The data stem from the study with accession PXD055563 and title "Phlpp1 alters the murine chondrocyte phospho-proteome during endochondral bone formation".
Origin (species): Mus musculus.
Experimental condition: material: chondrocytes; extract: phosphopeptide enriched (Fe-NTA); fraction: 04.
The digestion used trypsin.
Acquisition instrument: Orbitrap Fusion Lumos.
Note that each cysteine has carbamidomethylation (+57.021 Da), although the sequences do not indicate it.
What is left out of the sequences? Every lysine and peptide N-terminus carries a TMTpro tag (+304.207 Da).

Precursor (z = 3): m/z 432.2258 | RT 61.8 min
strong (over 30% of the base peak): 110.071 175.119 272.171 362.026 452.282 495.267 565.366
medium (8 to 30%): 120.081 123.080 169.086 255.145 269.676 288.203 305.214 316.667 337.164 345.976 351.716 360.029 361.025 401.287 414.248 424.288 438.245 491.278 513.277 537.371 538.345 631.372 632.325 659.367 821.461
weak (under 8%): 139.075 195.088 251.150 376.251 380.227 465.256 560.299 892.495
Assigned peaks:
m/z 175.12: y1
m/z 272.17: y2
m/z 452.28: b1
m/z 565.37: b2
m/z 351.72: b3++
m/z 380.23: b4++
m/z 255.15: y2-NH3
m/z 438.25: y4-H3PO4
m/z 495.27: y5-H3PO4
m/z 632.33: y6-H3PO4
m/z 316.67: y6-H3PO4++
m/z 424.29: a1
m/z 537.37: a2
m/z 195.09: int. HG
m/z 251.15: int. IH
m/z 110.07: imm(H)
m/z 120.08: imm(F)
m/z 305.21: intact tag
Call: FIHGPS[Phospho]PR
Reliability: 99%
Next best: none
Mods: phosphorylation on S6; Formula: C50[13C]7H89N14[15N]2O16P; Error: +0.0 ppm; Protein match: Zinc finger CCCH domain-containing protein 13 (Zc3h13, E9Q784); Protein's organism: Mus musculus; Precursor neutral mass: 1293.656 Da; Residues whose order the peaks leave open: P5-S6